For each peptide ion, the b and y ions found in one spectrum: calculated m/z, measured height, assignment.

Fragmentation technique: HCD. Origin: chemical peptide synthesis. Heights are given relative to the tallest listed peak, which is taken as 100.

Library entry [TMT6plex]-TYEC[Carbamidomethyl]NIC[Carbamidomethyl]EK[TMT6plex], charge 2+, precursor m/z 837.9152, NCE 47
331.22: 100 [b1]
376.28: 42 [y1]
494.28: 41 [b2]
505.32: 16 [y2]
623.32: 52 [b3]
665.35: 26 [y3]
778.43: 7 [y4]
783.35: 26 [b4]
897.40: 34 [b5]
1010.48: 4 [b6]

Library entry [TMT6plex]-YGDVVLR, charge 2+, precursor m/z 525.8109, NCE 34
175.12: 84 [y1]
288.20: 5 [y2]
387.27: 1 [y3]
393.23: 10 [b1]
450.26: 2 [b2]
486.34: 77 [y4]
565.28: 100 [b3]
658.39: 18 [y6]
664.35: 55 [b4]
763.42: 79 [b5]
876.50: 32 [b6]

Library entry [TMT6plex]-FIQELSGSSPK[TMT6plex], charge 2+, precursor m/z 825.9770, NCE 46
376.28: 20 [y1]
377.24: 100 [b1]
473.33: 51 [y2]
490.32: 38 [b2]
560.36: 7 [y3]
618.38: 36 [b3]
647.39: 3 [y4]
704.41: 5 [y5]
747.42: 29 [b4]
791.45: 6 [y6]
860.51: 6 [b5]
904.53: 2 [y7]
947.54: 3 [b6]
1004.56: 2 [b7]
1033.57: 1 [y8]

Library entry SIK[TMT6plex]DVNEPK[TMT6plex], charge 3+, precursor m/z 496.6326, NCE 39
201.12: 7 [b2]
237.17: 15 [y2^2]
279.69: 3 [b3^2]
337.21: 6 [b4^2]
376.28: 39 [y1]
473.33: 100 [y2]
508.28: 2 [b7^2]
558.38: 10 [b3]
602.37: 7 [y3]
644.39: 5 [y7^2]
673.41: 36 [b4]
716.41: 20 [y4]
772.48: 5 [b5]
886.52: 3 [b6]

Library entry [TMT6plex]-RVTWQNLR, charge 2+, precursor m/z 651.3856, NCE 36
175.12: 100 [y1]
288.20: 12 [y2]
386.27: 30 [b1]
402.25: 6 [y3]
450.77: 14 [b5^2]
485.34: 4 [b2]
507.79: 51 [b6^2]
530.30: 6 [y4]
564.33: 35 [b7^2]
716.38: 9 [y5]
772.47: 8 [b4]
817.43: 23 [y6]
900.53: 12 [b5]
916.50: 62 [y7]
1014.57: 31 [b6]

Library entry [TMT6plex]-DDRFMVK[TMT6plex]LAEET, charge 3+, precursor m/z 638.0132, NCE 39
120.07: 44 [y1]
249.11: 7 [y2]
308.67: 57 [b3^2]
345.20: 100 [b1]
378.15: 2 [y3]
382.20: 10 [b4^2]
447.72: 14 [b5^2]
460.22: 52 [b2]
497.25: 12 [b6^2]
575.32: 3 [y8^2]
616.33: 5 [b3]
675.88: 17 [b7^2]
726.91: 18 [y10^2]
732.43: 8 [b8^2]
763.39: 4 [b4]
767.94: 8 [b9^2]
784.42: 34 [y11^2]
832.47: 8 [b10^2]
894.43: 3 [b5]
919.53: 9 [y6]
993.50: 11 [b6]
1018.60: 5 [y7]
1149.64: 4 [y8]
1296.71: 5 [y9]